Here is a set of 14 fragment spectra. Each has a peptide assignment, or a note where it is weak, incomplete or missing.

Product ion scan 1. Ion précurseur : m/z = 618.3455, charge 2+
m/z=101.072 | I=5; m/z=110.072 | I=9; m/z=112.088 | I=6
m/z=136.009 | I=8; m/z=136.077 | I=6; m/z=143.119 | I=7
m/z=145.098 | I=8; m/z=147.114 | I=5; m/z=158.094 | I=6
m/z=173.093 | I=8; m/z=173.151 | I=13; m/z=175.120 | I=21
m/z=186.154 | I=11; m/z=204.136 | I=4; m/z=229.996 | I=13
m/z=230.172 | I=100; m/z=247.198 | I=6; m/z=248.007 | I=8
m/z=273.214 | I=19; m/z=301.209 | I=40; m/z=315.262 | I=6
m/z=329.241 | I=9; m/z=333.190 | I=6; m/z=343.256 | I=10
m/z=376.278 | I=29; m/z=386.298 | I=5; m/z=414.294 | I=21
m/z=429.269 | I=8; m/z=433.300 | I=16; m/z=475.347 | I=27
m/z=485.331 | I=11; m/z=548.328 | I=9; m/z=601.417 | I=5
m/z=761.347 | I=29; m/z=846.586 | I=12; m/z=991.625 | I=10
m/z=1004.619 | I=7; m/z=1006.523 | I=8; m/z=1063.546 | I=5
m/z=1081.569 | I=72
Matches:
1. [+229.1629]-AQC[+57.0215]GDVK[+229.1629] | weak, 60%
Assigned peaks: y1+ +K[+229.1629] (376.278), y2+ +V (475.347), b1+ +[+229.1629]-A (301.209), b2+ +Q (429.269), b5+ +C[+57.0215]GD (761.347), a1+ (273.214), immonium Q (101.072), whole tag (230.172)

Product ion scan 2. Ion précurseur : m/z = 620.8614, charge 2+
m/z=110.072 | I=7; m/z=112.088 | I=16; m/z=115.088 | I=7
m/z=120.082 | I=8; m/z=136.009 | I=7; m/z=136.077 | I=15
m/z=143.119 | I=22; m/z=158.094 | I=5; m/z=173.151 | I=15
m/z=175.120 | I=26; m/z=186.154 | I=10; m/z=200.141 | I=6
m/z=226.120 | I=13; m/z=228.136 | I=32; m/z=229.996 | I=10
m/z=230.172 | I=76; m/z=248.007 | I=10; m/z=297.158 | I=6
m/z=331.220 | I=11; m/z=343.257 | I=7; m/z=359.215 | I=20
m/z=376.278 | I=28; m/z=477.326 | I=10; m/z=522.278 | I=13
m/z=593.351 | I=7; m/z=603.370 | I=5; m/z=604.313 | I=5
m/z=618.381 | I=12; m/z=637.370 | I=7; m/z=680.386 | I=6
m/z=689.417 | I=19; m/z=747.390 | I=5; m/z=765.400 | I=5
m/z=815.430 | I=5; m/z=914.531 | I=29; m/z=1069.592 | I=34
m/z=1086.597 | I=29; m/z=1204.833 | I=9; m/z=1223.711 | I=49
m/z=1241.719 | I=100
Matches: unknown

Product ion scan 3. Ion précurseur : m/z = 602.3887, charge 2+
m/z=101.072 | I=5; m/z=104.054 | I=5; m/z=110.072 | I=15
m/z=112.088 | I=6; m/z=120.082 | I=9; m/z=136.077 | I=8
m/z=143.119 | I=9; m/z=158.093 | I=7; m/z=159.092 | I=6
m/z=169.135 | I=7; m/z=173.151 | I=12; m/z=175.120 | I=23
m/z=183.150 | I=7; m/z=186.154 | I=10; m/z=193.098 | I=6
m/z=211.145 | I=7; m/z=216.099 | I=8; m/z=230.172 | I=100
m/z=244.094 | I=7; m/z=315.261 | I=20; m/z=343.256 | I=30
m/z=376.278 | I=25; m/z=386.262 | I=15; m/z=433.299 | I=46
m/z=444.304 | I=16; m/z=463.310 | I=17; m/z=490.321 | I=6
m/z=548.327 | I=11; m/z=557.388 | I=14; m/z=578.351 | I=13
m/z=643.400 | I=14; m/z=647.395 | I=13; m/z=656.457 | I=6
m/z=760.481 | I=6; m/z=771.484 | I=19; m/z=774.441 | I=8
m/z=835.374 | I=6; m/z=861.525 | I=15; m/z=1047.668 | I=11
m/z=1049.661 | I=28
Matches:
1. [+229.1629]-LTIVDGK[+229.1629] | strong, 95%
Assigned peaks: y1+ +K[+229.1629] (376.278), y2+ +G (433.299), y3+ +D (548.327), y4+ +V (647.395), y5+ +I (760.481), y6+ +T (861.525), b1+ +[+229.1629]-L (343.256), b2+ +T (444.304), b3+ +I (557.388), b4+ +V (656.457), b5+ +D (771.484), a1+ (315.261), whole tag (230.172)

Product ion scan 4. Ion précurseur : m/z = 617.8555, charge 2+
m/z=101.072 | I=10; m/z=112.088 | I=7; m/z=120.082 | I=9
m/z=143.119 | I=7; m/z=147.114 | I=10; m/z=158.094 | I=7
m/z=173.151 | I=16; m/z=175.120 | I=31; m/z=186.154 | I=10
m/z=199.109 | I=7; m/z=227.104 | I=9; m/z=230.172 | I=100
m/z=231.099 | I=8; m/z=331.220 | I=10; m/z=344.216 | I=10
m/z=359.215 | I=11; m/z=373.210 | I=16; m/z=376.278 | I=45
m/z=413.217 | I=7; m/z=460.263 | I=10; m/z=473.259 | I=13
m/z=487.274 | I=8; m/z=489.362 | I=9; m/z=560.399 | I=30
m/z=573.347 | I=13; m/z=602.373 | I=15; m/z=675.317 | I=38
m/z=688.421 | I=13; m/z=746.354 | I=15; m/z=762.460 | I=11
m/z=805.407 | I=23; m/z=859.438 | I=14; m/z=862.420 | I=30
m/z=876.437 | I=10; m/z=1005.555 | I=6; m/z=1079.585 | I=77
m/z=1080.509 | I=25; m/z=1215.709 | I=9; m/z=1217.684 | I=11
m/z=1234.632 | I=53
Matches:
1. [+229.1629]-NESDAIK[+229.1629] | moderate, 75%
Assigned peaks: y1+ +K[+229.1629] (376.278), y2+ +I (489.362), y3+ +A (560.399), y5+ +SD (762.460), b1+ +[+229.1629]-N (344.216), b2+ +E (473.259), b4+ +SD (675.317), b5+ +A (746.354), b6+ +I (859.438), whole tag (230.172)

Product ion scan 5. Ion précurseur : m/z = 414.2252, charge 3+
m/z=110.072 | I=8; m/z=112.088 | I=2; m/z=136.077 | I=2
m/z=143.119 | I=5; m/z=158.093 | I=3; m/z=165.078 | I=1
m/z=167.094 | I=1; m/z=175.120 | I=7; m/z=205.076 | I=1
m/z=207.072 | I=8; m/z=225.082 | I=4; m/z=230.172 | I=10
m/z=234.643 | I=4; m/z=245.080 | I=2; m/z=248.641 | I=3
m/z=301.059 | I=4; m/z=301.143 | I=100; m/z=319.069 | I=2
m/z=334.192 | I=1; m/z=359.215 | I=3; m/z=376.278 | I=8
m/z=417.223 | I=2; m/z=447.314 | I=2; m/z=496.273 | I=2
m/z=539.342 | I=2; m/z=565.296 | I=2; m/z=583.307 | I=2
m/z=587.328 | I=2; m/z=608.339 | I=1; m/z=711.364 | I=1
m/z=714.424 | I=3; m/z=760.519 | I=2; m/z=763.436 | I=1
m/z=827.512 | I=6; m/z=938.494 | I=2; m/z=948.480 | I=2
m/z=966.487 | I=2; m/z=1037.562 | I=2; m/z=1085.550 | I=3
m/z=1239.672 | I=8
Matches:
1. [+229.1629]-EHSAGLNAGR | very strong, 98%
Assigned peaks: y1+ +R (175.120), y4+ +NAG (417.223), y6+ +GL (587.328), b1+ +[+229.1629]-E (359.215), b2+ +H (496.273), b2++ (248.641), b3+ +S (583.307), b5+ +AG (711.364), b7+ +LN (938.494), y1-NH3+ (158.093), b3-H2O+ (565.296), immonium H (110.072), immonium R-NH3 (112.088), whole tag (230.172)

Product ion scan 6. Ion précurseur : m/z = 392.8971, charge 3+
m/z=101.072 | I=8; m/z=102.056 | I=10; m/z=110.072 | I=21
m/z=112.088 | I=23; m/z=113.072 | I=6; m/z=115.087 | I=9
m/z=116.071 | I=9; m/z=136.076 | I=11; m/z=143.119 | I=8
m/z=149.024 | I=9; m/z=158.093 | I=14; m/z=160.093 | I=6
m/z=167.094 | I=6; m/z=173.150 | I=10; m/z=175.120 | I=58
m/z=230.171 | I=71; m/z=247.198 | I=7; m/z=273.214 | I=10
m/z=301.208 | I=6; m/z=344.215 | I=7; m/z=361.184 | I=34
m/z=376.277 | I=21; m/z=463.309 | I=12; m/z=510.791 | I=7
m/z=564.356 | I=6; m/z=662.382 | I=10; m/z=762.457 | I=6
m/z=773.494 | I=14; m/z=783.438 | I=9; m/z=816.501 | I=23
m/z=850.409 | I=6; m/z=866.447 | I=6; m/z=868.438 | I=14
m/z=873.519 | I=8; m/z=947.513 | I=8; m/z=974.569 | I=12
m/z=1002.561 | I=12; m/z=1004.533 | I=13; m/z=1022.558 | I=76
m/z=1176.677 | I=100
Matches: no peptide assigned

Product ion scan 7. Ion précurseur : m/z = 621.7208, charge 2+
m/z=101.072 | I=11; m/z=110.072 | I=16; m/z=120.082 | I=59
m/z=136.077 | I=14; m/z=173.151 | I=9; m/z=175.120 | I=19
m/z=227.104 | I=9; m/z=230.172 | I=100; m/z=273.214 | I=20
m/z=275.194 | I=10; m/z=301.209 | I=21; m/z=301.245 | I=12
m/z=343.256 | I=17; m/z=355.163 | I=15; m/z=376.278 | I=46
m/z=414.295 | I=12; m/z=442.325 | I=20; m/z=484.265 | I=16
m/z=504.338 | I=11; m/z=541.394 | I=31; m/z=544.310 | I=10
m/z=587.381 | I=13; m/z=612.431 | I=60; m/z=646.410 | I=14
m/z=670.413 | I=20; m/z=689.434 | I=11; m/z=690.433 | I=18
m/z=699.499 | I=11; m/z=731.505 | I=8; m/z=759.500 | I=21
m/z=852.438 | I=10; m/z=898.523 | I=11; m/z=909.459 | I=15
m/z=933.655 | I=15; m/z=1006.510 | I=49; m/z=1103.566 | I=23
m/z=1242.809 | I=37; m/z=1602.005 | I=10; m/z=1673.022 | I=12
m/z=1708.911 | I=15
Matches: unassigned

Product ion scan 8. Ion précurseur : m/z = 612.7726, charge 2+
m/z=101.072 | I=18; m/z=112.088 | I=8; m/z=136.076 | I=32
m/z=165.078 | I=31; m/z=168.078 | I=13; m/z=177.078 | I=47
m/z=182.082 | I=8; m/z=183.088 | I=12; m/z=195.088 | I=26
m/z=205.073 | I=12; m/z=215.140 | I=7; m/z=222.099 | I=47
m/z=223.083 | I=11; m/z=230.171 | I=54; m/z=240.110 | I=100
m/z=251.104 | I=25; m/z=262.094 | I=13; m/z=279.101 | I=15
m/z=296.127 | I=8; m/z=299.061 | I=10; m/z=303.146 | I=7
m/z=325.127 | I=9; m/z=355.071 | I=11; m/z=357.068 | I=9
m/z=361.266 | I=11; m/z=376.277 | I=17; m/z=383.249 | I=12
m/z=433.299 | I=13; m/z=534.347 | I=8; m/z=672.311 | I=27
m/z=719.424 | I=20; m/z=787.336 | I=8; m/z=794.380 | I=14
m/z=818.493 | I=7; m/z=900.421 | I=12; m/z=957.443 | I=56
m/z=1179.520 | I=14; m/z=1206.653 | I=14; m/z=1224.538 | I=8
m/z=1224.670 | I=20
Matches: not identified

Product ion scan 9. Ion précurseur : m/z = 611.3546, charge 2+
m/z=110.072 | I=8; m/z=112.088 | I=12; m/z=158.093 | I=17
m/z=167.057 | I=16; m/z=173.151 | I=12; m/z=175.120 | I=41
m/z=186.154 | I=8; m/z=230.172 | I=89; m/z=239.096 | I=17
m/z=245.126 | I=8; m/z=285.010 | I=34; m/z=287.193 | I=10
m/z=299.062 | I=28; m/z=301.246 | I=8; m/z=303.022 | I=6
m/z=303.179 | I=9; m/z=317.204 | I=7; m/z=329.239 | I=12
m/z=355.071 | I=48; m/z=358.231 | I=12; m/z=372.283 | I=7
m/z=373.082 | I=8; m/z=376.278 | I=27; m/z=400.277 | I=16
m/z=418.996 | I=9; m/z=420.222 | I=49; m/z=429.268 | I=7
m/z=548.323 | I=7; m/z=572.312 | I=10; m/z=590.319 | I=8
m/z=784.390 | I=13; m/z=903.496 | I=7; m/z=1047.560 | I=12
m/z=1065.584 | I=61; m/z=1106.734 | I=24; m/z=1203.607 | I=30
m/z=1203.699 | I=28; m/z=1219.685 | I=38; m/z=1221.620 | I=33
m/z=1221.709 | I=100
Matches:
1. [+229.1629]-QATGGAMK[+229.1629] | very weak, 30%
Assigned peaks: y1+ +K[+229.1629] (376.278), b1+ +[+229.1629]-Q (358.231), b2+ +A (429.268), precursor+ (1221.709), whole tag (230.172)

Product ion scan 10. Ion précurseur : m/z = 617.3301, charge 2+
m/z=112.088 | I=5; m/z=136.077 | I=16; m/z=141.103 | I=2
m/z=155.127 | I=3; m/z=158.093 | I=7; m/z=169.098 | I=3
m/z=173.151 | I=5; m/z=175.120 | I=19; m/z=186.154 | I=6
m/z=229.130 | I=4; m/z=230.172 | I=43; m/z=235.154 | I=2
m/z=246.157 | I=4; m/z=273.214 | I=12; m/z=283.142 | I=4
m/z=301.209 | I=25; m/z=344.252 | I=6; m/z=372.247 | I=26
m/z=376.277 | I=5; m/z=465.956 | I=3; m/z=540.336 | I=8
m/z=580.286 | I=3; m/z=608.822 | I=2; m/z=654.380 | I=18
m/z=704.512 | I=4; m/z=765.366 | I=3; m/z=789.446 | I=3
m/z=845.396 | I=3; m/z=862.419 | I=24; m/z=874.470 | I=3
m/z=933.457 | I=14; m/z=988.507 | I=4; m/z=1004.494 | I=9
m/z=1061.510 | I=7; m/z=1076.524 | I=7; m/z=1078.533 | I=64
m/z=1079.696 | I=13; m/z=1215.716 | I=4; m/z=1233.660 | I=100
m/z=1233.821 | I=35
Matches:
1. [+229.1629]-AAPANYGNAR | very strong, 99%
Assigned peaks: y1+ +R (175.120), y2+ +A (246.157), y5+ +YGN (580.286), y7+ +AN (765.366), y8+ +P (862.419), y9+ +A (933.457), b1+ +[+229.1629]-A (301.209), b2+ +A (372.247), b4+ +PA (540.336), b5+ +N (654.380), b7+ +YG (874.470), b8+ +N (988.507), y1-NH3+ (158.093), y2-NH3+ (229.130), y8-NH3+ (845.396), a1+ (273.214), a2+ (344.252), precursor-NH3++ (608.822), precursor+ (1233.660), int(PAN) (283.142), immonium R-NH3 (112.088), immonium Y (136.077), whole tag (230.172)

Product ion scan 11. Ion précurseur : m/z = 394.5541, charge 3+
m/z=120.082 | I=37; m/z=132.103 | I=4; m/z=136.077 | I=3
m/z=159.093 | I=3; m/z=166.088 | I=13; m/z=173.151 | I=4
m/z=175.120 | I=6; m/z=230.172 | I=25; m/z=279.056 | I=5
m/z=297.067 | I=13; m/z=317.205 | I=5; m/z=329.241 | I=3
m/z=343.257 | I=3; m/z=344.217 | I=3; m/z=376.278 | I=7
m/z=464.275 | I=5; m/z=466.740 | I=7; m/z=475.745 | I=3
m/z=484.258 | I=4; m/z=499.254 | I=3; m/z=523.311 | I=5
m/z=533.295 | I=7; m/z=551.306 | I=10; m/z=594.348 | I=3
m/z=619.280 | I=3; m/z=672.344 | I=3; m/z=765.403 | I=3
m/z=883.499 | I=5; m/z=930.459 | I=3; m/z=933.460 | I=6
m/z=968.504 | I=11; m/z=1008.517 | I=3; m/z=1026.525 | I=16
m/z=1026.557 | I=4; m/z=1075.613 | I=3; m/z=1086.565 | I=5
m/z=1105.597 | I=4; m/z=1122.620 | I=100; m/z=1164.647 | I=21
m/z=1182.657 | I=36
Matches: no confident match

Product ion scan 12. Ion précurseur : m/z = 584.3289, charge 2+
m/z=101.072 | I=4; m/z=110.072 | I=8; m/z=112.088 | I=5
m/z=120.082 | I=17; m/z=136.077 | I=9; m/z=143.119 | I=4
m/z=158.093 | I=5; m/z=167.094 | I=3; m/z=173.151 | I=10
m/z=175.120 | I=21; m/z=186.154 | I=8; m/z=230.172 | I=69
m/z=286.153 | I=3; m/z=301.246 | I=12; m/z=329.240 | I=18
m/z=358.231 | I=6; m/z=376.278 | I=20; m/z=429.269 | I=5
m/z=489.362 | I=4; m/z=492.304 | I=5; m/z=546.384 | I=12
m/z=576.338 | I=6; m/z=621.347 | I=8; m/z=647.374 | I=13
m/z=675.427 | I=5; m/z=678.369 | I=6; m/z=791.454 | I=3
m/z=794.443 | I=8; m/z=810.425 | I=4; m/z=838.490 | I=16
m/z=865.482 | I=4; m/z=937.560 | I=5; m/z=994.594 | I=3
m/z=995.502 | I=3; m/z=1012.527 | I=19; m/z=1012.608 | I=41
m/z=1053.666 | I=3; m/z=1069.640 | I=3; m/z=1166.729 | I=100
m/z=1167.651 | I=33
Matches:
1. [+229.1629]-QAFAFAQR | strong, 95%
Assigned peaks: y1+ +R (175.120), y7+ (810.425), b1+ +[+229.1629]-Q (358.231), b2+ +A (429.269), b3+ +F (576.338), b4+ +A (647.374), b5+ +F (794.443), b6+ +A (865.482), y1-NH3+ (158.093), y2-NH3+ (286.153), precursor+ (1167.651), immonium Q (101.072), immonium R-NH3 (112.088), immonium F (120.082), whole tag (230.172)

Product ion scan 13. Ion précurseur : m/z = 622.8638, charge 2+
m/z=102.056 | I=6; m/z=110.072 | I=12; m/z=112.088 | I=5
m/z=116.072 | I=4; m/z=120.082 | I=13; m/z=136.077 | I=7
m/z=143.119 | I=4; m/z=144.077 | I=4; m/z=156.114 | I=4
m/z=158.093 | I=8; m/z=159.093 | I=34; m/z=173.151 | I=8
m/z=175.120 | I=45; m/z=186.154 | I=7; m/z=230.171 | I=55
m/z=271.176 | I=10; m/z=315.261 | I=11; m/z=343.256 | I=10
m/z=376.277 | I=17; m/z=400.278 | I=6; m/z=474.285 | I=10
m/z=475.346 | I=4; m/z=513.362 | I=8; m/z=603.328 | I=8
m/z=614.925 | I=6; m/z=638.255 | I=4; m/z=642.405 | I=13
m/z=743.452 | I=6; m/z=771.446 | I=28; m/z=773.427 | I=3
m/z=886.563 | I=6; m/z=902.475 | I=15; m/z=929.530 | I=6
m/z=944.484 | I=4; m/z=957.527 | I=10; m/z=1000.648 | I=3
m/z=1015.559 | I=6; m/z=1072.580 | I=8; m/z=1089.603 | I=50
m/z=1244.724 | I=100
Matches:
1. [+229.1629]-IGLEEWLR | very strong, 98%
Assigned peaks: y1+ +R (175.120), y3+ +WL (474.285), y4+ +E (603.328), y7+ +GLE (902.475), b1+ +[+229.1629]-I (343.256), b2+ +G (400.278), b3+ +L (513.362), b4+ +E (642.405), b5+ +E (771.446), b6+ +W (957.527), y1-NH3+ (158.093), y2-NH3+ (271.176), a1+ (315.261), a5+ (743.452), a6+ (929.530), precursor+ (1244.724), immonium E (102.056), immonium R-NH3 (112.088), immonium W (159.093), whole tag (230.171)

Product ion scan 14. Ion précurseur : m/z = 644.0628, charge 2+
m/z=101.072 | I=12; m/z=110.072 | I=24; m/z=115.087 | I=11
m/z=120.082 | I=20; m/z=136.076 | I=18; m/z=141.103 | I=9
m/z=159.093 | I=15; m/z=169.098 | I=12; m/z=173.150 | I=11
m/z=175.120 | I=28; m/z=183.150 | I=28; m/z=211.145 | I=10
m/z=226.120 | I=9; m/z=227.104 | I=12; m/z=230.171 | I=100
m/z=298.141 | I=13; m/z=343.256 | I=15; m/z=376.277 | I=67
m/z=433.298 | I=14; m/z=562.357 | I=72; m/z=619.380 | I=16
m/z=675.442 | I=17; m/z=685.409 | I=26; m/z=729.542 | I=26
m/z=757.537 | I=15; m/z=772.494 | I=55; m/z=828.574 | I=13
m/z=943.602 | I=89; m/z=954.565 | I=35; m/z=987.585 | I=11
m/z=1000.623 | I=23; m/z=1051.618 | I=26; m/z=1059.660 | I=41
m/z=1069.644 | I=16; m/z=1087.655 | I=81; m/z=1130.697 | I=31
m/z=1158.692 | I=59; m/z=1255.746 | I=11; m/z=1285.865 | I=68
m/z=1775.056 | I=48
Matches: not identified

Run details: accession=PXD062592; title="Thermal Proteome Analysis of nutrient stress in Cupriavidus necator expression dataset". Sample origin: Cupriavidus necator H16. Digestion enzyme: trypsin. Acquired on Q Exactive. Multiply charged fragments may be listed at their singly charged m/z, since the data were charge-deconvoluted.